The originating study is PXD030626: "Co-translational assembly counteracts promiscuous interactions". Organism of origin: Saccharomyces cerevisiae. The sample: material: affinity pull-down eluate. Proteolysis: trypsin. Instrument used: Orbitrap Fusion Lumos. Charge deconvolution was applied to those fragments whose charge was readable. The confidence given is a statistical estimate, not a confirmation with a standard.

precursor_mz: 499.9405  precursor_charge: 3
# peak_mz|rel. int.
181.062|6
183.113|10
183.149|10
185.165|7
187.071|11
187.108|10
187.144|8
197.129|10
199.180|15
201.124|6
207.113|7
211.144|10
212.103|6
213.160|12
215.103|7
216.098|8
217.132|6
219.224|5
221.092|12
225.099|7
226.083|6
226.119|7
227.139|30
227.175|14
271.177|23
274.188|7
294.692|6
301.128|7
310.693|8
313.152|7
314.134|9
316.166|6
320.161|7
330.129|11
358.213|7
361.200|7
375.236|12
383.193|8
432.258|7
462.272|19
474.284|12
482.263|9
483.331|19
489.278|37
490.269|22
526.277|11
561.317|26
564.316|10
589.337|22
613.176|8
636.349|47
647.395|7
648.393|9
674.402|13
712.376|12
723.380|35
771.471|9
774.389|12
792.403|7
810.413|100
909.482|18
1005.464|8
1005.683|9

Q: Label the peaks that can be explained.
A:
y2 274.188
y3 375.236
y4 489.278
y5 636.349
y6 723.380
y7 810.413
y8 909.482
b5 490.269
b6 589.337
y3-NH3 358.213
y7-H2O 792.403
a5 462.272
internal YGV 320.161

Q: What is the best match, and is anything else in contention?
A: VGIYGVVSSFNTVR
Confidence in the match: 99%
Other contenders: none in contention

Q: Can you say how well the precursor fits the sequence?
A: m/z (calc) = 499.9402; error = +0.6 ppm.